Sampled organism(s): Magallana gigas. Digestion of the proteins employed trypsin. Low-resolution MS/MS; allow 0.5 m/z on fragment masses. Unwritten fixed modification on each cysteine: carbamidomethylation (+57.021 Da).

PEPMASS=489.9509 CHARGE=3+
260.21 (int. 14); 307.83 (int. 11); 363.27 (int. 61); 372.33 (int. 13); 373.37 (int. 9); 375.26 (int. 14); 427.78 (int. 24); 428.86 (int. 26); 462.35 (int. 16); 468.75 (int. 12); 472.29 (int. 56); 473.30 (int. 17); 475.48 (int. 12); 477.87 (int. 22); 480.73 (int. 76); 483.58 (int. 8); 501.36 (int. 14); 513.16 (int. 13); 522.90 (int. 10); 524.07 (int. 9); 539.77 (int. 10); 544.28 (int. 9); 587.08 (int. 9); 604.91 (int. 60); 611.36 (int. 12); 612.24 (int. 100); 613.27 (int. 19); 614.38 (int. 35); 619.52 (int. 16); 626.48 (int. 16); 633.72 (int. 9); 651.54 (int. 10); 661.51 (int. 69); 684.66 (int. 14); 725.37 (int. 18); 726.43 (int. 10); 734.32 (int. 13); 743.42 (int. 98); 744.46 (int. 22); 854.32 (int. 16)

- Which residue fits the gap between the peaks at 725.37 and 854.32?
  The difference is 128.95, which corresponds to glutamate (E), residue mass 129.04.

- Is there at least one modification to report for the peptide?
  Modifications to report: none.

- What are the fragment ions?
  260.21 [y2 +IK], 501.36 [y4 +QL], 614.38 [y5 +I], 307.83 [y5++], 743.42 [y6 +E], 372.33 [y6++], 428.86 [y7++ +L], 513.16 [b5], 612.24 [b6 +V], 725.37 [b7 +L], 363.27 [b7++], 854.32 [b8 +E], 427.78 [b8++], 604.91 [b11++ +IQL], 661.51 [b12++ +I], 613.27 [b6 M+1], 726.43 [b7 M+1], 744.46 [y6 M+1]

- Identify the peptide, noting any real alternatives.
  APTENVLEIQLIK
Est. probability: 99%

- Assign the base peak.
  Ion: b6. m/z: 612.24. Corresponds to the first 6 residues (APTENV), charge 1+.

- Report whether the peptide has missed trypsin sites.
  None were missed.

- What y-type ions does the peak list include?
  y2, y4, y5, y6 and y7.

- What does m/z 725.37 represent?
  The ion b7 accounts for m/z 725.37: the first 7 residues (APTENVL), charge 1+.